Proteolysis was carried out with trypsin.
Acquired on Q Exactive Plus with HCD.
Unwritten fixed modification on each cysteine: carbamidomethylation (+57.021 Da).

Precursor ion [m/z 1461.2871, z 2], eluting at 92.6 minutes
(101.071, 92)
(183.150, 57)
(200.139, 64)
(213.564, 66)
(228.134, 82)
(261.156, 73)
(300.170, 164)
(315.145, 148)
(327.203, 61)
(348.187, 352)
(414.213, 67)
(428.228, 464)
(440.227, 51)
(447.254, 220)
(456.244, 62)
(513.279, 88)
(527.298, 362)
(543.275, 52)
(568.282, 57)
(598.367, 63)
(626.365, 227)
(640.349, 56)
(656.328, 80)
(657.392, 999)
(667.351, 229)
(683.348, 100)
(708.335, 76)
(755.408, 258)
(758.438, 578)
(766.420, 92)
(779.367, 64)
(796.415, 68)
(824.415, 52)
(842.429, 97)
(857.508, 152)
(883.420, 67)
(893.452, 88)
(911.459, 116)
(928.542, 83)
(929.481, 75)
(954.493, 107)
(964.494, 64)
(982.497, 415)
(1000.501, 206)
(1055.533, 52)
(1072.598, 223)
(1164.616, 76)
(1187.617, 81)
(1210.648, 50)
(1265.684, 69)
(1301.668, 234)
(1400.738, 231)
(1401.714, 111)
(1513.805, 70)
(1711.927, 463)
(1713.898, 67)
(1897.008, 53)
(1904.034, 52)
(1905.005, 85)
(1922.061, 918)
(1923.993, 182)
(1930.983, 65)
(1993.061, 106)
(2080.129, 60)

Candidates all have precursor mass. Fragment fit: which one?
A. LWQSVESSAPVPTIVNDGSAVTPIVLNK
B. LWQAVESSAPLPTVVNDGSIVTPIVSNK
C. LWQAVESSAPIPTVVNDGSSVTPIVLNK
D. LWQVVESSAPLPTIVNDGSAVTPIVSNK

Answer: D

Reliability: very high
Peak labels: y2 261.156 | y3 348.187 | y4 447.254 | y6 657.392 | y7 758.438 | y8 857.508 | y9 928.542 | y11 1072.598 | y12 1187.617 | y13 1301.668 | y14 1400.738 | y15 1513.805 | y17 1711.927 | y19 1922.061 | y21 2080.129 | b2 300.170 | b3 428.228 | b4 527.298 | b5 626.365 | b6 755.408 | b7 842.429 | b8 929.481 | b9 1000.501 | b11 1210.648 | y19-H2O 1904.034 | y19-NH3 1905.005 | b8-H2O 911.459 | b9-H2O 982.497 | a5 598.367 | internal QV-CO 200.139 | internal QV 228.134 | internal WQ 315.145 | internal QVV 327.203 | internal WQV 414.213 | internal QVVE 456.244 | internal WQVV 513.279 | Imm-Q 101.071